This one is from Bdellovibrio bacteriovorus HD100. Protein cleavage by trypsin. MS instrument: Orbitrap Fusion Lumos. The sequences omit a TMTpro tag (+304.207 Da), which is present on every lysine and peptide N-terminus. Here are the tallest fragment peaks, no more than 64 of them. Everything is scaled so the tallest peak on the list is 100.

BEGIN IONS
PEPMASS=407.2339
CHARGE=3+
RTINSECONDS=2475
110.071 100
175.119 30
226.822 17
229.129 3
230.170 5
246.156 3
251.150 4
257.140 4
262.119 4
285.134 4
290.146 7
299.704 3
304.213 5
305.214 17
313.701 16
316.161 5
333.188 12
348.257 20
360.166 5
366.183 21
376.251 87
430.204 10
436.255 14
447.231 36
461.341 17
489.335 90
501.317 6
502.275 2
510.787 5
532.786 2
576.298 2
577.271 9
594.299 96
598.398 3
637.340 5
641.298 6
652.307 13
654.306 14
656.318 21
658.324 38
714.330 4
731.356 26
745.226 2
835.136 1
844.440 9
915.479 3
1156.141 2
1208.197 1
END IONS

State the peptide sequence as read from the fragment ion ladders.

Given a precursor m/z of 407.2339 and a charge of 3+, the neutral mass equals 1218.680 Da.

The y ions, taken from the C-terminus, build up from water plus a proton (19.018):
y1 175.119: +156.101 = R
y2 246.156: +71.037 = A
y3 333.188: +87.032 = S
y4 447.231: +114.043 = N
y5 594.299: +147.068 = F
y6 731.356: +137.057 = H
y7 844.440: +113.084 = L/I
Between the last y ion and the whole peptide (MH+): 375.25 = A with the terminal +304.21

The b series is read from the N-terminus and starts from a proton (1.007):
b1 376.251: +375.244 = A with the terminal +304.21
b2 489.335: +113.084 = L/I

Matched peptide: AIHFNSAR. Calculated mass: 1218.679 Da. The ladders do not distinguish L from I.

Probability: 99%
What each peak is: 110.071: immonium H, 594.299: y5, 489.335: b2, 376.251: b1, 447.231: y4, 175.119: y1, 731.356: y6, 366.183: y6++, 348.257: a1, 461.341: a2, 305.214: whole tag, 313.701: b3++, 333.188: y3, 430.204: y4-NH3, 844.440: y7, 577.271: y5-NH3, 316.161: y3-NH3, 257.140: int. HF-CO, 262.119: int. FN, 285.134: int. HF, 251.150: int. IH, 714.330: y6-NH3, 246.156: y2, 229.129: y2-NH3, 598.398: a3